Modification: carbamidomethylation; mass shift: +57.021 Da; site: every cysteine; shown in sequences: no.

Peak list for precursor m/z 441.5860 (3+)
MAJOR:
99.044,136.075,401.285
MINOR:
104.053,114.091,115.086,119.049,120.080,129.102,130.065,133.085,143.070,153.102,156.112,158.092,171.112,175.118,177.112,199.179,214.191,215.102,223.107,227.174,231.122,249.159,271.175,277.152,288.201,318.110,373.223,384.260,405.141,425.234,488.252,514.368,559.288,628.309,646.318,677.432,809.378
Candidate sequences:
* KLMDASYLILR: 0.99
Formula: C60H103N15O16S; Calculated mass: 1321.7428 Da; Share of listed intensity explained: 56%; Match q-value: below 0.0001; Protein: Putative 2,3-bisphosphoglycerate-independent phosphoglycerate mutase (apgM, A0A0K2GIS0); Position in protein: 199-209; Taxon: Nitrospira moscoviensis
Annotation:
104.053  M immonium
136.075  Y immonium
158.092  y_1-NH3
175.118  y_1
199.179  internal LI-CO
214.191  a_2
227.174  internal LI
249.159  internal YL-CO
271.175  y_2-NH3
277.152  internal YL
288.201  y_2
318.110  internal MDA
373.223  b_3
384.260  y_3-NH3
401.285  y_3
405.141  internal MDAS
488.252  b_4
514.368  y_4
559.288  b_5
628.309  b_6-H2O
646.318  b_6
677.432  y_5
809.378  b_7

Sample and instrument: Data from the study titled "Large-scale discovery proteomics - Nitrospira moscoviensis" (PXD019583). Sample source (organism): Nitrospira moscoviensis. Sample conditions: run type: fraction series; strain: M-1; genome: NZ_CP011801.1; material: cells; medium: NOB mineral salts medium with nitrite; setting: membrane bioreactor, steady state; extract: soluble protein fraction, high pH reversed-phase fractionated; fraction: high pH fraction 6. Proteolysis was carried out with trypsin. Instrument = Q Exactive.